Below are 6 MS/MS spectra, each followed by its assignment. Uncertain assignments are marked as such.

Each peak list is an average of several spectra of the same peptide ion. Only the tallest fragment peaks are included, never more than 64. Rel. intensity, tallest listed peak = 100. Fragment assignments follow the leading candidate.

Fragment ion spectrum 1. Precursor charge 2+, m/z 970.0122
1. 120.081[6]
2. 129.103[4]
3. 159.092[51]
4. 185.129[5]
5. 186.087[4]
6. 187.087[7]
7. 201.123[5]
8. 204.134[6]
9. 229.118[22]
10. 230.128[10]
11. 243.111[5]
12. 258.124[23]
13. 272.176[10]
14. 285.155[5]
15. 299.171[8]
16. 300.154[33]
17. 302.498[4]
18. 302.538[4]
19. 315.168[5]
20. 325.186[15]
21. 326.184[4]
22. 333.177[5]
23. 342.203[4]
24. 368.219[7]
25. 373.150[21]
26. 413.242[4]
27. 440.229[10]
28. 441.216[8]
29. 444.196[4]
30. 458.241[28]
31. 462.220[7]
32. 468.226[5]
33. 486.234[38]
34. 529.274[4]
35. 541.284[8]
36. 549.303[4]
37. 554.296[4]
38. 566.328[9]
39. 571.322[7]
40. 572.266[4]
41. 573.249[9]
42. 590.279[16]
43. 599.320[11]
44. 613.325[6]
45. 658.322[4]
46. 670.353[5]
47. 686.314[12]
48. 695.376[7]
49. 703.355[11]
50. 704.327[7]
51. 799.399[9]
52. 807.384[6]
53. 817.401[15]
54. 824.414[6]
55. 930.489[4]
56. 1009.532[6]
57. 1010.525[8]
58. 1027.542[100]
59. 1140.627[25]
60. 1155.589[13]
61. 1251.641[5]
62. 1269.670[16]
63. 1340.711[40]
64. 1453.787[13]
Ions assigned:
y2	204.134
y3	333.177
y4	462.220
y5	590.279
y6	703.355
y7	817.401
y8	930.489
y9	1027.542
y10	1140.627
y11	1269.670
y12	1340.711
y13	1453.787
b2	229.118
b3	300.154
b4	486.234
b5	599.320
b6	670.353
b7	799.399
b9	1009.532
y1-18	129.103
y3-18	315.168
y5-18	572.266
y5-17	573.249
y9-17	1010.525
b4-18	468.226
a2	201.123
a4	458.241
a5	571.322
internal IA	185.129
internal AW-28	230.128
internal AW	258.124
internal PLN	325.186
internal DAW	373.150
internal PLNLQ	566.328
internal PLNLQE	695.376
immonium W	159.092
internal PLN+i	326.184
Candidate peptides:
  LDAWIAELPLNLQEEGK [confident]
Elemental formula: C88H139N21O28

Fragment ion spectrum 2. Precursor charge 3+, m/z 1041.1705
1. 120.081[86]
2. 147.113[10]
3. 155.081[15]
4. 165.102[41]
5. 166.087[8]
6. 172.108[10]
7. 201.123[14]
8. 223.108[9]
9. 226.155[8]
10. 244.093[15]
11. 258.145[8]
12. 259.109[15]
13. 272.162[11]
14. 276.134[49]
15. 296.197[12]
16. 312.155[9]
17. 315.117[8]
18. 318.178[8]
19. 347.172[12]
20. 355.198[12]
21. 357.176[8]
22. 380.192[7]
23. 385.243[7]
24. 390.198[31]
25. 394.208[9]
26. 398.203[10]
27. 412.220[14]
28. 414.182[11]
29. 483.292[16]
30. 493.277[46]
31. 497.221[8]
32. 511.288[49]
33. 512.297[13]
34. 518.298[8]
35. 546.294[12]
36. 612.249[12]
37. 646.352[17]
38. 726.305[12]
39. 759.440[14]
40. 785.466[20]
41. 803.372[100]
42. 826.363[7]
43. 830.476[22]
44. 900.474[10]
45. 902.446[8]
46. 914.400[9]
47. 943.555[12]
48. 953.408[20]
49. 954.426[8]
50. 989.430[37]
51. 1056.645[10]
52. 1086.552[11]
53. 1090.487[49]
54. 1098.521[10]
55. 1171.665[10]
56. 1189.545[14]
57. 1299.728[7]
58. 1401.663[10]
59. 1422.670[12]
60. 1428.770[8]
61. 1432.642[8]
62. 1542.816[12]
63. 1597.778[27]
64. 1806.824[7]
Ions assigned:
y1	147.113
y3	390.198
y5	546.294
y7	803.372
y9	989.430
y10	1090.487
y11	1189.545
y13	1432.642
b3	258.145
b4	355.198
b5	412.220
b6	511.288
b9	902.446
y8-18	914.400
b5-18	394.208
b6-18	493.277
a6	483.292
internal PC[Carbamidomethyl]G	315.117
internal LNE	357.176
internal PC[Carbamidomethyl]GV	414.182
internal PMYGY	612.249
b6+i	512.297
Candidate peptides:
  LGSPGVPMYGYNVQLLNEVTGEPC[Carbamidomethyl]GVNEK [fairly confident]
Elemental formula: C136H213N35O45S2

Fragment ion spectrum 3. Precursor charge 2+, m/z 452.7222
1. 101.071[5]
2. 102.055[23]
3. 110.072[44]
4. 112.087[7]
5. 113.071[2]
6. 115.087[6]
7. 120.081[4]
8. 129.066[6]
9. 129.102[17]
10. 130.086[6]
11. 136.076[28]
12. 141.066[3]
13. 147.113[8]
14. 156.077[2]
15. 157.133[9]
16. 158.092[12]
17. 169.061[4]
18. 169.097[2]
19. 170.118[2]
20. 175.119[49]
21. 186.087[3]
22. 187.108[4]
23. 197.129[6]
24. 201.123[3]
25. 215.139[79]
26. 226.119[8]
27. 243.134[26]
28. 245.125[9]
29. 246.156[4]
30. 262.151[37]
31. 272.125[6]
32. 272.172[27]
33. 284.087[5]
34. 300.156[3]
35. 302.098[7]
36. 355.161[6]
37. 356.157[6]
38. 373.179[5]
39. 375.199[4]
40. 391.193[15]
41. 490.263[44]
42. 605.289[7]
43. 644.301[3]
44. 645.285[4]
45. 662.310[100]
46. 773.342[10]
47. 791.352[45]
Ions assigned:
y1	175.119
y2	262.151
y3	391.193
y4	490.263
y5	605.289
y6	662.310
y7	791.352
b2	243.134
b3	300.156
y1-17	158.092
y2-17	245.125
y3-18	373.179
y6-18	644.301
y6-17	645.285
y7-18	773.342
a2	215.139
internal GDV	272.125
internal EGD-18	284.087
internal EGD	302.098
immonium E	102.055
immonium R-17	112.087
Candidate peptides:
  LEGDVESR [confident]
Elemental formula: C36H61N11O16

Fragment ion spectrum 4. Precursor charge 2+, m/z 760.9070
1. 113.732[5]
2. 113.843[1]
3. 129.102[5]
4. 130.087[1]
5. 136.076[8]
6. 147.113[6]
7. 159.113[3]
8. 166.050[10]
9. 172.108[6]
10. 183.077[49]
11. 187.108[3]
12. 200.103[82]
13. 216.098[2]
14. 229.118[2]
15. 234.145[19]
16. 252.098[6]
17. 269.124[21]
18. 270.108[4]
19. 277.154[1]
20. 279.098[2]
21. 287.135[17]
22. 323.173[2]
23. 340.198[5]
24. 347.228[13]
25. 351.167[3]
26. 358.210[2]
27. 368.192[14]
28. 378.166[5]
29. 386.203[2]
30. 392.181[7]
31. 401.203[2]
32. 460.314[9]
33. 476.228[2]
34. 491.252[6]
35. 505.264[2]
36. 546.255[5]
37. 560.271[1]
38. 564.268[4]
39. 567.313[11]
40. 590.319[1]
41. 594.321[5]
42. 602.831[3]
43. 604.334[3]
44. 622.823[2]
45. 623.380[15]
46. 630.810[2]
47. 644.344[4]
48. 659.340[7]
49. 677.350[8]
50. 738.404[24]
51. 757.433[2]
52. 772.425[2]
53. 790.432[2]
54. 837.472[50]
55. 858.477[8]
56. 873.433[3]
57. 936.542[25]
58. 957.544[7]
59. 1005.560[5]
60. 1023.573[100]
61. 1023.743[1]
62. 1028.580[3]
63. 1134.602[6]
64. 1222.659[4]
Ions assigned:
y5	644.344
y6	757.433
y7	858.477
y8	957.544
y9	1028.580
b2	229.118
b3	392.181
b5	564.268
b5-18	546.255
immonium Y	136.076
Candidate peptides:
  LDYTAVTLLNNQR [fairly confident]
Elemental formula: C66H109N19O22

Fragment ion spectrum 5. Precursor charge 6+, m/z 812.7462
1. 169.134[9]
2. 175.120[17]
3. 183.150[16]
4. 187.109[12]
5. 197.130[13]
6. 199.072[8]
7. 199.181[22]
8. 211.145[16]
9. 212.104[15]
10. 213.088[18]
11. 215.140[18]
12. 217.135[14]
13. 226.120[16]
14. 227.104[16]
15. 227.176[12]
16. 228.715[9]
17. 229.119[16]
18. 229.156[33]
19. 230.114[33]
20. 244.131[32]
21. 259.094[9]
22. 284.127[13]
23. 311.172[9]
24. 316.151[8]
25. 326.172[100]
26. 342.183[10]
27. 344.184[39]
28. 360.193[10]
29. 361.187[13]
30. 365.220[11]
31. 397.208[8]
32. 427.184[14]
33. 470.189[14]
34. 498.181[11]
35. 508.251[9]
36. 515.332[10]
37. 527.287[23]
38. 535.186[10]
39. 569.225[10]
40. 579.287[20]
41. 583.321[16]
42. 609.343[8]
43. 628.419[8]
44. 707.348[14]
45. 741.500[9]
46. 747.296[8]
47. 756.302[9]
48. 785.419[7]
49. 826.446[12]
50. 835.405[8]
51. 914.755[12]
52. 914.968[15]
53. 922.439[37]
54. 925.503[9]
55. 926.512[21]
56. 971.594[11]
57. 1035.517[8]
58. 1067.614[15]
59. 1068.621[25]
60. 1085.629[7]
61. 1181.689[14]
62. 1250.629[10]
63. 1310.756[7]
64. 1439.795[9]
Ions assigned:
y1	175.120
y3	361.187
y4	508.251
y5	579.287
y6	707.348
y7	835.405
y8	922.439
y9	1035.517
y11	1250.629
Candidate peptides:
  LGDYGSSLRDNALM[Oxidation]LSLLEENKLLPDEQYTLLNTLSQQAFGER [tentative]

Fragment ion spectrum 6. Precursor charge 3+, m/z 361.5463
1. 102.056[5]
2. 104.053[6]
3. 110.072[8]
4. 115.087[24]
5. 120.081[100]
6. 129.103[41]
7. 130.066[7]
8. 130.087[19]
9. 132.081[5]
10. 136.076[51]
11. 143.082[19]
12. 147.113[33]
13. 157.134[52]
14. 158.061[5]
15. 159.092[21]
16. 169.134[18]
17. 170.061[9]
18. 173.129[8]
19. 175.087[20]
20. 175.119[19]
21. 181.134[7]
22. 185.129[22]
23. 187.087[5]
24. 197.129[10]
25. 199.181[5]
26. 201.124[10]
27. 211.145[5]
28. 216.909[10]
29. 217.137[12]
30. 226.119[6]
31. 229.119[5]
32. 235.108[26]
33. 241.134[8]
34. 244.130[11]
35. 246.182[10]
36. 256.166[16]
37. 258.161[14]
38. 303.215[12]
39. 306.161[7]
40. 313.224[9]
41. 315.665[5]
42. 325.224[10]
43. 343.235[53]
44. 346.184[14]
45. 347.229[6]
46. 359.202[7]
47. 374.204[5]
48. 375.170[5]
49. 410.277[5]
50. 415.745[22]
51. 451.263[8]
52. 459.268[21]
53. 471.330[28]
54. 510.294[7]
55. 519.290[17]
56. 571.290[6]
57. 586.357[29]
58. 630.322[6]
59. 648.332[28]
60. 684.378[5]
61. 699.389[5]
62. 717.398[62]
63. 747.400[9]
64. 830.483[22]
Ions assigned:
y1	147.113
y2	246.182
y3	347.229
y4	510.294
b3	313.224
b4	410.277
y1-18	129.103
y1-17	130.087
b4-17(2+)	197.129
immonium Y	136.076
Candidate peptides:
  KLAPYYTVK [fairly confident]
Elemental formula: C53H83N11O13

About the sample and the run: Organism(s): Escherichia coli. Fragmentation: HCD.